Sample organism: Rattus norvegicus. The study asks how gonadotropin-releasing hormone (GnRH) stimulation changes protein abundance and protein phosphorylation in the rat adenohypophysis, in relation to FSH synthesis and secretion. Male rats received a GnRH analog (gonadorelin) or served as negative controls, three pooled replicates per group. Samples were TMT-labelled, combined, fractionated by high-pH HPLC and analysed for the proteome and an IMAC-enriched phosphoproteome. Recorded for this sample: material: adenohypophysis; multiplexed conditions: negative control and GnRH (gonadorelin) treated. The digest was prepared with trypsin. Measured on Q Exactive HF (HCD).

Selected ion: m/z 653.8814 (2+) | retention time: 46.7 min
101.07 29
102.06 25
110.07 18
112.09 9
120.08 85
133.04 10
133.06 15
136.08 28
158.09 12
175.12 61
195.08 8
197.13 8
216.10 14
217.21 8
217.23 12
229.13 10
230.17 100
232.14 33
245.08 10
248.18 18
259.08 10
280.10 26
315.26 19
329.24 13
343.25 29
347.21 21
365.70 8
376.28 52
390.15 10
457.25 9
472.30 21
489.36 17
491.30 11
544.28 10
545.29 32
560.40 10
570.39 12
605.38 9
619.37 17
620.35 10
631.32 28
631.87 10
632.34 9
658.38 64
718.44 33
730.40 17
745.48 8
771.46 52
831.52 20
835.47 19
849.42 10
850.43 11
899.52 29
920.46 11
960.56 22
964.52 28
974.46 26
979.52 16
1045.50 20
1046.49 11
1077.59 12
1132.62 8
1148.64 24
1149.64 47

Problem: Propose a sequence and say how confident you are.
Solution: [TMT6plex]-IEFVIETAR - 99%

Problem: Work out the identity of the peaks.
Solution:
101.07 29 unassigned
102.06 25 immonium E
110.07 18 unassigned
112.09 9 immonium R-NH3
120.08 85 immonium F
133.04 10 unassigned
133.06 15 unassigned
136.08 28 unassigned
158.09 12 y_1-NH3
175.12 61 y_1
195.08 8 unassigned
197.13 8 unassigned
216.10 14 unassigned
217.21 8 unassigned
217.23 12 unassigned
229.13 10 y_2-NH3
230.17 100 intact tag
232.14 33 unassigned
245.08 10 unassigned
248.18 18 unassigned
259.08 10 unassigned
280.10 26 unassigned
315.26 19 a_1
329.24 13 unassigned
343.25 29 b_1
347.21 21 y_3
365.70 8 unassigned
376.28 52 unassigned
390.15 10 unassigned
457.25 9 unassigned
472.30 21 b_2
489.36 17 unassigned
491.30 11 unassigned
544.28 10 unassigned
545.29 32 unassigned
560.40 10 unassigned
570.39 12 unassigned
605.38 9 unassigned
619.37 17 b_3
620.35 10 unassigned
631.32 28 unassigned
631.87 10 unassigned
632.34 9 unassigned
658.38 64 unassigned
718.44 33 b_4
730.40 17 unassigned
745.48 8 unassigned
771.46 52 unassigned
831.52 20 b_5
835.47 19 y_7
849.42 10 unassigned
850.43 11 unassigned
899.52 29 unassigned
920.46 11 unassigned
960.56 22 b_6
964.52 28 y_8
974.46 26 unassigned
979.52 16 unassigned
1045.50 20 unassigned
1046.49 11 unassigned
1077.59 12 unassigned
1132.62 8 unassigned
1148.64 24 unassigned
1149.64 47 unassigned